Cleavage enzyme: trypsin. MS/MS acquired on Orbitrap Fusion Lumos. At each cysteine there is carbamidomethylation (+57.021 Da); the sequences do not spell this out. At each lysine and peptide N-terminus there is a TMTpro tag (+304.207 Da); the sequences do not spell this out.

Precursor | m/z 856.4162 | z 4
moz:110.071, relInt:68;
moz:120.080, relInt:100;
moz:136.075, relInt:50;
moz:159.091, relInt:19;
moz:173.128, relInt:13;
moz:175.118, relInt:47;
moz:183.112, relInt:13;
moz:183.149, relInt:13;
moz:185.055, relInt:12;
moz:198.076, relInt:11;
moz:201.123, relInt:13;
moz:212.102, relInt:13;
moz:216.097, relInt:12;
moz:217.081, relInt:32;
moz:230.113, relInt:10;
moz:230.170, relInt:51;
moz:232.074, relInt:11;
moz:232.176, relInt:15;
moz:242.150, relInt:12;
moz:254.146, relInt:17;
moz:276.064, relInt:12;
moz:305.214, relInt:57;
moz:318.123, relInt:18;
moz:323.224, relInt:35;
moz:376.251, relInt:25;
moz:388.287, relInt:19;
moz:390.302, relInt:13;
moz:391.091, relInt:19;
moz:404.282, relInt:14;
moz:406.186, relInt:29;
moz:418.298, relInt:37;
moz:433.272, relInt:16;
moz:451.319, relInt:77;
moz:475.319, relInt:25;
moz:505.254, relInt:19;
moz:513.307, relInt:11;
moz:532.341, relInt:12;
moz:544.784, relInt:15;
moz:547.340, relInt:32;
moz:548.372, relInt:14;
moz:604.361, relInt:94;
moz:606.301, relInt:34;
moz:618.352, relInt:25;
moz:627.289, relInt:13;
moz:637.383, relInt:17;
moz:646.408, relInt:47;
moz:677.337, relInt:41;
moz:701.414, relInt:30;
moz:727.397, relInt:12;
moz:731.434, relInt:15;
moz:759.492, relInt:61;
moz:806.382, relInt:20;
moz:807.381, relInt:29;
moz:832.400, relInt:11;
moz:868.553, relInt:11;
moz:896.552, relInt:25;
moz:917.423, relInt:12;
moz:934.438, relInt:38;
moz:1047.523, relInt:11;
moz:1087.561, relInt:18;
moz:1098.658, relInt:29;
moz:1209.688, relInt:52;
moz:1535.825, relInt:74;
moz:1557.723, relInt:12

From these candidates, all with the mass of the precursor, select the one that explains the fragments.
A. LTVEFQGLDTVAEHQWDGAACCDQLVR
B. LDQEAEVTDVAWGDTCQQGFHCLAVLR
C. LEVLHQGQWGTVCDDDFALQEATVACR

LEVLHQGQWGTVCDDDFALQEATVACR, labeled C.

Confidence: almost certain, 99%
Peak identities:
- 110.071: imm(H)
- 120.080: imm(F)
- 159.091: imm(W)
- 173.128: int TV-CO
- 175.118: y1
- 183.112: int TV-H2O
- 201.123: int TV
- 232.074: int AC
- 242.150: int LQ
- 276.064: int CD
- 305.214: intact tag
- 318.123: y2-NH3
- 390.302: a1
- 391.091: int CDD
- 406.186: y3
- 418.298: b1
- 505.254: y4
- 547.340: b2
- 606.301: y5
- 646.408: b3
- 677.337: y6
- 759.492: b4
- 806.382: y7
- 868.553: a5
- 896.552: b5
- 934.438: y8
- 1047.523: y9
- 1209.688: b8
- 1535.825: b11-H2O